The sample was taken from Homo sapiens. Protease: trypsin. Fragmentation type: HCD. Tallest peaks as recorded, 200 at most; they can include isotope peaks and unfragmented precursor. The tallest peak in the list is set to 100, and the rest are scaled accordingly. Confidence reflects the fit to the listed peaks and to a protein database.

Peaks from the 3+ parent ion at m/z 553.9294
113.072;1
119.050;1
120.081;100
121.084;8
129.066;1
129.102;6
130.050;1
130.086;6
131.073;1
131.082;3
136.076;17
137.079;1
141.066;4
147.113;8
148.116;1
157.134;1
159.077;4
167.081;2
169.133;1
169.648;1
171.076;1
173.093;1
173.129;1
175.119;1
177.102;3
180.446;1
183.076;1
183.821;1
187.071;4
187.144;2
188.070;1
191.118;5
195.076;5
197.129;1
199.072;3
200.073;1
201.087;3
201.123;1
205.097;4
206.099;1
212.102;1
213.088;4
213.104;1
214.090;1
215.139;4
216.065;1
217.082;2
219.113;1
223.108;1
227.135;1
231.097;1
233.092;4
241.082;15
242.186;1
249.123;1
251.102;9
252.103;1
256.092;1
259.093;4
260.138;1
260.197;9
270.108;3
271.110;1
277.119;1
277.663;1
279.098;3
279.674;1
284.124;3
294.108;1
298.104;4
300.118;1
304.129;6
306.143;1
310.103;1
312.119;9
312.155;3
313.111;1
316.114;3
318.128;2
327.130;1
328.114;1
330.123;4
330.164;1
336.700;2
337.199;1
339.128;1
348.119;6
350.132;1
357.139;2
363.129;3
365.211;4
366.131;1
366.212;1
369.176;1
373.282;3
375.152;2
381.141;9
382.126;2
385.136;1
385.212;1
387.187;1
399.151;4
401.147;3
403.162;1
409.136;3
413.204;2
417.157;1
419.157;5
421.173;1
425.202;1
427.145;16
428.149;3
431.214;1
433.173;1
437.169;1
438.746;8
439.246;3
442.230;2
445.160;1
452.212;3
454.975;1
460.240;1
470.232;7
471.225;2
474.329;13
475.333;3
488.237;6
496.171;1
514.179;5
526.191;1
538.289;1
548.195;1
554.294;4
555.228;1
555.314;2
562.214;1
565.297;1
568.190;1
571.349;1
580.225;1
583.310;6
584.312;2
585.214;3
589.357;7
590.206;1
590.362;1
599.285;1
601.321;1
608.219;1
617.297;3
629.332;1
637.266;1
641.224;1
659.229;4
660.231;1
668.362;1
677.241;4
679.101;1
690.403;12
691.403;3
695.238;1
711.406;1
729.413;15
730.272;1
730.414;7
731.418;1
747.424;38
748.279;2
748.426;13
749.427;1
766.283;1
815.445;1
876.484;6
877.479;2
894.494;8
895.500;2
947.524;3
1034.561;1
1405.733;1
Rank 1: EEADYSAFGTDTLIK (confidence 0.99)
Modifications: none; Molecular formula: C73H110N16O28; Theoretical neutral mass: 1658.7675 Da; Share of listed intensity explained: 74%; Bond coverage: 11 of 14; Protein match: Partitioning defective 6 homolog beta (PARD6B, Q9BYG5); Location: 97-111; Taxon: Homo sapiens; Observed mass: 1658.766 Da
Annotation:
- 120.08: imm(F)
- 121.08: imm(F) isotope
- 129.10: y1-H2O
- 130.09: y1-NH3
- 131.08: internal SA-CO
- 136.08: imm(Y)
- 137.08: imm(Y) isotope
- 141.07: internal SA-H2O
- 147.11: y1
- 148.12: y1 isotope
- 159.08: internal SA
- 173.09: internal EA-CO
- 177.10: internal FG-CO
- 183.08: internal EA-H2O
- 187.07: internal AD
- 187.14: y3 2+
- 191.12: internal AF-CO
- 197.13: internal TL-H2O
- 199.07: internal TD-H2O
- 200.07: internal TD-H2O isotope
- 201.09: internal EA
- 205.10: internal FG
- 206.10: internal FG isotope
- 215.14: internal TL
- 217.08: internal TD
- 219.11: internal AF
- 223.11: internal YS-CO
- 231.10: a2
- 233.09: internal YS-H2O
- 241.08: b2-H2O
- 242.19: y2-H2O
- 251.10: internal YS
- 252.10: internal YS isotope
- 259.09: b2
- 260.20: y2
- 279.10: internal DY
- 298.10: internal EAD-H2O
- 300.12: internal TDT-H2O
- 306.14: internal SAF
- 312.12: b3-H2O
- 312.16: internal DTL-H2O
- 316.11: internal EAD
- 318.13: internal TDT
- 330.16: internal DTL
- 336.70: y6-H2O 2+
- 337.20: y6-H2O 2+ isotope
- 348.12: internal DYS-H2O
- 350.13: internal ADY
- 365.21: y7-H2O 2+
- 366.13: internal DYS
- 373.28: y3
- 375.15: internal GTDT
- 421.17: internal FGTD
- 427.15: b4-H2O
- 428.15: b4-H2O isotope
- 431.21: internal TDTL
- 437.17: internal ADYS
- 438.75: y8-H2O 2+
- 439.25: y8-H2O 2+ isotope
- 445.16: b4
- 474.33: y4
- 475.33: y4 isotope
- 571.35: y5-H2O
- 580.23: a5
- 589.36: y5
- 590.21: b5-H2O
- 590.36: y5 isotope
- 608.22: b5
- 677.24: b6-H2O
- 690.40: y6
- 691.40: y6 isotope
- 729.41: y7-H2O
- 730.41: y7-H2O isotope
- 731.42: y7-H2O 2nd isotope
- 747.42: y7
- 748.28: b7-H2O
- 748.43: y7 isotope
- 749.43: y7 2nd isotope
- 766.28: b7
- 876.48: y8-H2O
- 894.49: y8
- 895.50: y8 isotope
- 947.52: y9-H2O
- 1034.56: y10-H2O